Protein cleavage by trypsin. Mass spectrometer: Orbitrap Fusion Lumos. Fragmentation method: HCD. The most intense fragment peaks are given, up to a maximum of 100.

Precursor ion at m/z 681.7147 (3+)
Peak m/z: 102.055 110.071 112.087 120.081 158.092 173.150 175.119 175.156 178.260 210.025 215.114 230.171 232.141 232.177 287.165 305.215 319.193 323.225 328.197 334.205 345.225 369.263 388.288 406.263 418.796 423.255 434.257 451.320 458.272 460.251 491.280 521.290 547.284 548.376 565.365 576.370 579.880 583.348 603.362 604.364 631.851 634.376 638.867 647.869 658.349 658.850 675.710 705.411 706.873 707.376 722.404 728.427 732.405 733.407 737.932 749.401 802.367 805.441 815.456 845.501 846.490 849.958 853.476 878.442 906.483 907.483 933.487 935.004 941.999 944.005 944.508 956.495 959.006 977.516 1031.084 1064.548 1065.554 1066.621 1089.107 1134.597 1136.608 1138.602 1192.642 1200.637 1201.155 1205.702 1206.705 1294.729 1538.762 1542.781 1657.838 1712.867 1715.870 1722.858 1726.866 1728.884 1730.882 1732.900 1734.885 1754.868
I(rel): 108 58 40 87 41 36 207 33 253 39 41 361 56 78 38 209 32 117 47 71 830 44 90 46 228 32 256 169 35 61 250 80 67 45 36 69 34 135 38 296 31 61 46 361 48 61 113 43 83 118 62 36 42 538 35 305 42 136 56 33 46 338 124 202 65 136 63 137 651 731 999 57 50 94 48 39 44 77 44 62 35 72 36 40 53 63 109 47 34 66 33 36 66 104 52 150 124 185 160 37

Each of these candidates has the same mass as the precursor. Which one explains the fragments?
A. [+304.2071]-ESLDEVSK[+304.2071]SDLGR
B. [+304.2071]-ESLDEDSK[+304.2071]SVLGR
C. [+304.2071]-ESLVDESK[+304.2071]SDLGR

(A)
b and y ions that find a matching peak: 19 for A, 15 for B and 15 for C.

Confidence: confident
Fragment matches:
  102.055 Imm-E
  112.087 Imm-R-NH3
  158.092 y1-NH3+
  175.119 y1+
  215.114 y2-NH3+
  232.141 y2+
  305.215 whole tag
  328.197 y3-NH3+
  345.225 y3+
  406.263 a1+
  434.257 b1+
  460.251 y4+
  521.290 b2+
  547.284 y5+
  583.348 y8++
  634.376 b3+
  638.867 y9-H2O++
  647.869 y9++
  675.710 prec-H2O+++
  722.404 int SK[+304.2071]SD
  749.401 b4+
  805.441 y12++
  849.958 b10++
  878.442 b5+
  935.004 b12++
  977.516 b6+
  1064.548 b7+
  1065.554 b7+ isotope
  1066.621 y7+
  1294.729 y9+